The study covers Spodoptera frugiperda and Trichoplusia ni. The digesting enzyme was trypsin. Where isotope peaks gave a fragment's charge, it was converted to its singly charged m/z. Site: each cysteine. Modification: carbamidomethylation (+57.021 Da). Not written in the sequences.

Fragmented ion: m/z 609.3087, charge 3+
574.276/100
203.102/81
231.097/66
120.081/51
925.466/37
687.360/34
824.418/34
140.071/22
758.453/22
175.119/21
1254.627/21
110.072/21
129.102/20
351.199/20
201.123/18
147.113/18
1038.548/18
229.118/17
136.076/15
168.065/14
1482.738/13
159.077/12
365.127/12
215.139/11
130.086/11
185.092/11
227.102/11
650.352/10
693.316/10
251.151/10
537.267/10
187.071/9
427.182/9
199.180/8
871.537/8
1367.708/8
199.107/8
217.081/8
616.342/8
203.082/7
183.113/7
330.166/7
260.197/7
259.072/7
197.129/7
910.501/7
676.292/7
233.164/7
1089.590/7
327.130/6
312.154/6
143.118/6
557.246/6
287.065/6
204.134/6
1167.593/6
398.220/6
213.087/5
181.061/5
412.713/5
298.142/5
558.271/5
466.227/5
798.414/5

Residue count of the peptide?
The peptide is 16 residues long.

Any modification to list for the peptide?
No, there is none to report.

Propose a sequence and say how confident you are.
TEIDLSELTHLPACAR, 0.99

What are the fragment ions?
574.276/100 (y5)
203.102/81 (a2)
231.097/66 (b2)
120.081/51 (unassigned)
925.466/37 (y8)
687.360/34 (y6)
824.418/34 (y7)
140.071/22 (unassigned)
758.453/22 (unassigned)
175.119/21 (y1)
1254.627/21 (y11)
110.072/21 (Imm-H)
129.102/20 (unassigned)
351.199/20 (unassigned)
201.123/18 (int LS)
147.113/18 (unassigned)
1038.548/18 (y9)
229.118/17 (int ID)
136.076/15 (unassigned)
168.065/14 (unassigned)
1482.738/13 (y13)
159.077/12 (unassigned)
365.127/12 (unassigned)
215.139/11 (int LT)
130.086/11 (unassigned)
185.092/11 (unassigned)
227.102/11 (unassigned)
650.352/10 (unassigned)
693.316/10 (unassigned)
251.151/10 (int HL)
537.267/10 (unassigned)
187.071/9 (unassigned)
427.182/9 (unassigned)
199.180/8 (unassigned)
871.537/8 (unassigned)
1367.708/8 (y12)
199.107/8 (unassigned)
217.081/8 (int SE)
616.342/8 (unassigned)
203.082/7 (unassigned)
183.113/7 (int LS-18)
330.166/7 (int LSE)
260.197/7 (unassigned)
259.072/7 (unassigned)
197.129/7 (int LT-18)
910.501/7 (unassigned)
676.292/7 (unassigned)
233.164/7 (unassigned)
1089.590/7 (unassigned)
327.130/6 (unassigned)
312.154/6 (int LSE-18)
143.118/6 (unassigned)
557.246/6 (y5-17)
287.065/6 (unassigned)
204.134/6 (unassigned)
1167.593/6 (y10)
398.220/6 (unassigned)
213.087/5 (b2-18)
181.061/5 (unassigned)
412.713/5 (y7^2+)
298.142/5 (unassigned)
558.271/5 (unassigned)
466.227/5 (unassigned)
798.414/5 (y14^2+)

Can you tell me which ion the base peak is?
The signal at m/z 574.276 is annotated y5: the last 5 residues (PACAR), charge 1+.

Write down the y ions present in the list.
y1, y5, y6, y7, y8, y9, y10, y11, y12, y13 and y14.

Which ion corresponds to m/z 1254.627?
m/z 1254.627 is identified as y11, representing the last 11 residues (SELTHLPACAR), charge 1+.

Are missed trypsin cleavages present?
Missed cleavages: none.